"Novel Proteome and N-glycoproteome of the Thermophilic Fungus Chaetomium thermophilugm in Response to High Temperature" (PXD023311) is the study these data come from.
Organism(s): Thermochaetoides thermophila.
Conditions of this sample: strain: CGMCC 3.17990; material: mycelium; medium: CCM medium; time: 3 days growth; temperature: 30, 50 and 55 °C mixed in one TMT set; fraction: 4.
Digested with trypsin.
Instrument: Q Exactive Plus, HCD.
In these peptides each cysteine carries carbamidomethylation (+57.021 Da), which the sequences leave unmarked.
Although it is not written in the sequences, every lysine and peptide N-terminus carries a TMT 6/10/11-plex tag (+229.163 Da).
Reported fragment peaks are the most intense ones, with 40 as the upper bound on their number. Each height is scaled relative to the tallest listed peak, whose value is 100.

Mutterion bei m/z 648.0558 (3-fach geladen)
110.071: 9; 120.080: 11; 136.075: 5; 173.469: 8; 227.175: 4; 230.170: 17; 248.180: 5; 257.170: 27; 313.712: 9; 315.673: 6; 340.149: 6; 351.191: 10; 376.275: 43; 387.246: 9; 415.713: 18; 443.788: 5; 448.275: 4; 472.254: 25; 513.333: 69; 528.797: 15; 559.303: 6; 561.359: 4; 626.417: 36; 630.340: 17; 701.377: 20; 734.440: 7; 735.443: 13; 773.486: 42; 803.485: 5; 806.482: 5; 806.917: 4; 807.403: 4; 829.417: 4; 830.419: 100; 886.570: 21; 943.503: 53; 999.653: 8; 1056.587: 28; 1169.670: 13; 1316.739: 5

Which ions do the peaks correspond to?
y1 376.275 | y2 513.333 | y2^2+ 257.170 | y3 626.417 | y3^2+ 313.712 | y4 773.486 | y4^2+ 387.246 | y5 886.570 | y5^2+ 443.788 | y6 999.653 | b3 559.303 | b4 630.340 | b5 701.377 | b6 830.419 | b7 943.503 | b8 1056.587 | b9 1169.670 | b10 1316.739 | int IL 227.175 | H immonium 110.071 | F immonium 120.080 | intact tag 230.170

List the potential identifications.
NTNAAEILLFLHK
Certainty: 0.99
Competing matches: n/a

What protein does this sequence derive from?
AP-1 complex subunit mu-1-like protein (CTHT_0050630, G0SD31, Chaetomium thermophilum), residues 74 to 86.

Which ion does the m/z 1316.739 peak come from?
The ion at m/z 1316.739 is b10, corresponding to the first 10 residues (NTNAAEILLF), charge 1+.

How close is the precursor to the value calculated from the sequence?
The error is +0.1 ppm relative to the theoretical m/z of 648.0557.